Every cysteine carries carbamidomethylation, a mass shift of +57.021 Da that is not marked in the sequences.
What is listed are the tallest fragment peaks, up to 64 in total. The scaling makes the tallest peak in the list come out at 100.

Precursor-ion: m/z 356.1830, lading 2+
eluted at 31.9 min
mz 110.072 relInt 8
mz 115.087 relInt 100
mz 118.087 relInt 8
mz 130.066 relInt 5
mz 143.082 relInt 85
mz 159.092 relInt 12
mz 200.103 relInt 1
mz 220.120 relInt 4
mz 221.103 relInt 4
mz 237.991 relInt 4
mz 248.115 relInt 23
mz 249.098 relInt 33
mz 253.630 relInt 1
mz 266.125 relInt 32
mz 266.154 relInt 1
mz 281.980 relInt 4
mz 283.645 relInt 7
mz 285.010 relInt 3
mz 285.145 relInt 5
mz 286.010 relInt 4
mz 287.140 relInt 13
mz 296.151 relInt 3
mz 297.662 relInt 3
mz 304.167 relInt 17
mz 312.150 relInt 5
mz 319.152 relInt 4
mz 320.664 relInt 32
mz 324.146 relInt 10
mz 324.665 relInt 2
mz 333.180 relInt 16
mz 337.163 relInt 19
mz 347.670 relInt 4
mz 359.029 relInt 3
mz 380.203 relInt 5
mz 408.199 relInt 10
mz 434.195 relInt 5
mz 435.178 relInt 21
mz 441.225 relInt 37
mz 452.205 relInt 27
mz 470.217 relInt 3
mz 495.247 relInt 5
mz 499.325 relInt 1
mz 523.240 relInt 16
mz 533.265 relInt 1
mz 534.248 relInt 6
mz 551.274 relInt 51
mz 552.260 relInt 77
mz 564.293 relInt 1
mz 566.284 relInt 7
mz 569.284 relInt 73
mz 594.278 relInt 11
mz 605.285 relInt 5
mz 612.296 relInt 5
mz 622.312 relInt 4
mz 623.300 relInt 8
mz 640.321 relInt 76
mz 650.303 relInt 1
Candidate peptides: {"AAQHWV": 0.95}
Mods: none; Chemical formula: C33H46N10O8; Calculated mass: 710.3500 Da; Species: Homo sapiens; Precursor neutral mass: 710.351 Da; Residues whose order the peaks leave open: none
Ions assigned: imm. H at 110.072 | a2 at 115.087 | y1 at 118.087 | b2 at 143.082 | imm. W at 159.092 | int AQ at 200.103 | int QH at 266.125 | y4(2+) at 285.145 | int HW-28 at 296.151 | y2 at 304.167 | y5-17(2+) at 312.150 | y5(2+) at 320.664 | int HW at 324.146 | int AQH at 337.163 | precursor-17(2+) at 347.670 | a4 at 380.203 | b4 at 408.199 | y3 at 441.225 | int QHW at 452.205 | int AQHW at 523.240 | y4-18 at 551.274 | y4-17 at 552.260 | a5 at 566.284 | y4 at 569.284 | b5 at 594.278 | y5-17 at 623.300 | y5 at 640.321

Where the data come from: The sample derives from Homo sapiens. Fragmentation | HCD.